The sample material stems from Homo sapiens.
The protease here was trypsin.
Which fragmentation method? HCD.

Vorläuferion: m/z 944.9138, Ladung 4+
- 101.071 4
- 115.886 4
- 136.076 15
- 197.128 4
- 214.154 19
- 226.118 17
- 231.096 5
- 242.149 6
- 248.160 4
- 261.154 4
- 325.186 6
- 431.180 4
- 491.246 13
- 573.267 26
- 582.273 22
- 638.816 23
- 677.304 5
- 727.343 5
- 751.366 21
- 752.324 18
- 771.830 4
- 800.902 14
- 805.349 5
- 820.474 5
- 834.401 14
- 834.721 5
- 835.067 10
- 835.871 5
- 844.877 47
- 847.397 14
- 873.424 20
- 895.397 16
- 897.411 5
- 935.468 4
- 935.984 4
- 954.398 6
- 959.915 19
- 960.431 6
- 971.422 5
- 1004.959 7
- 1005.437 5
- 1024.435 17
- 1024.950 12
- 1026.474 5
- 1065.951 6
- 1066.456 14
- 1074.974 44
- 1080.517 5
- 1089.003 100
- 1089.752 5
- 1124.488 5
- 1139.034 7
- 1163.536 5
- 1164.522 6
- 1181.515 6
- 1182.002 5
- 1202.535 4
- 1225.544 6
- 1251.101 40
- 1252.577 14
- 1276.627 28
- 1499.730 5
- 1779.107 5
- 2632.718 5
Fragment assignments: y2 +NK 261.154; y4 +TE 491.246; y6 +AD 677.304; y8 +PV 873.424; y15^2+ 844.877; y16^2+ +T 895.397; y17^2+ +E 959.915; y18^2+ +E 1024.435; y19^2+ +T 1074.974; y20^2+ +V 1124.488; y21^2+ +N(deam) 1182.002; y22^2+ +S 1225.544; b2 +QI 242.149; b8 971.422; y15-H2O^2+ 835.871; y19-H2O^2+ 1065.951; y19-NH3^2+ 1066.456; b6-NH3 752.324; b8-NH3 954.398; b10-H2O 1181.515; a1 101.071; a2 214.154; imm. Y 136.076
Possible sequences: {"QISYNYSDLDQSN(deam)VTEETPEGEEHHPVADTENK": "tentative, 55%", "QISYN(deam)YSDLDQSNVTEETPEGEEHHPVADTENK": "doubtful, 10%", "QISYNYSDLDQ(deam)SNVTEETPEGEEHHPVADTENK": "doubtful, 10%", "QISYNYSDLDQSNVTEETPEGEEHHPVADTENK via the M+1 peak": "doubtful, 5%"}
Source protein: SERPINE1 mRNA-binding protein 1 (SERBP1, Q8NC51)
Location: 241-273
Taxon: Homo sapiens
Neutral mass: 3775.626 Da